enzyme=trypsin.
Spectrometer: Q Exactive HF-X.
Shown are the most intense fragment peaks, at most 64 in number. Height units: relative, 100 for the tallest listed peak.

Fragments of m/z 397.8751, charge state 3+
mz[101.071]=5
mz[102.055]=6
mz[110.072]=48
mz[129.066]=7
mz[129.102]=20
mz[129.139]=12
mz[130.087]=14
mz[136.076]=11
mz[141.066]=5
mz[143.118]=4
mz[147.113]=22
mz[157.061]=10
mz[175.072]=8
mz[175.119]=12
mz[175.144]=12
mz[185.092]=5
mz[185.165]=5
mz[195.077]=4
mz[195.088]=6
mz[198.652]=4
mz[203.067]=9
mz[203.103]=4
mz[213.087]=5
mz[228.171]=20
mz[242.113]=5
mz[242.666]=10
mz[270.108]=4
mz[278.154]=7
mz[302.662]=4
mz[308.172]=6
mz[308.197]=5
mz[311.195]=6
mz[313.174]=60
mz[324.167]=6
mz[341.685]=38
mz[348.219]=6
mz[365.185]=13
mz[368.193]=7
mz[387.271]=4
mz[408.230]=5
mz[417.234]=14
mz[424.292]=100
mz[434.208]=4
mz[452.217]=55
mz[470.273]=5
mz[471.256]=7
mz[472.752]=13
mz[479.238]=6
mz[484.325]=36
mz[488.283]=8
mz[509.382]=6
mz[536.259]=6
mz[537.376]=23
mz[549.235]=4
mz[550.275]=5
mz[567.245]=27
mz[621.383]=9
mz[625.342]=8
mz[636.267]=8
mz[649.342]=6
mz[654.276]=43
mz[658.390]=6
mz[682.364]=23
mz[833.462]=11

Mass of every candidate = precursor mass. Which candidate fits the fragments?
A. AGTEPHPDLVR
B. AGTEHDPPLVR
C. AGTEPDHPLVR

Answer: C (AGTEPDHPLVR). b and y ions matched to peaks: 5 for A, 7 for B and 9 for C.

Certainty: high
Marked peaks: a2 (101.071) | imm. E (102.055) | imm. H (110.072) | b2 (129.066) | y1 (175.119) | y4²⁺ (242.666) | y5²⁺ (311.195) | y3 (387.271) | y7-H2O²⁺ (408.230) | y7²⁺ (417.234) | y8-H2O²⁺ (472.752) | y4 (484.325) | y5 (621.383) | y7 (833.462)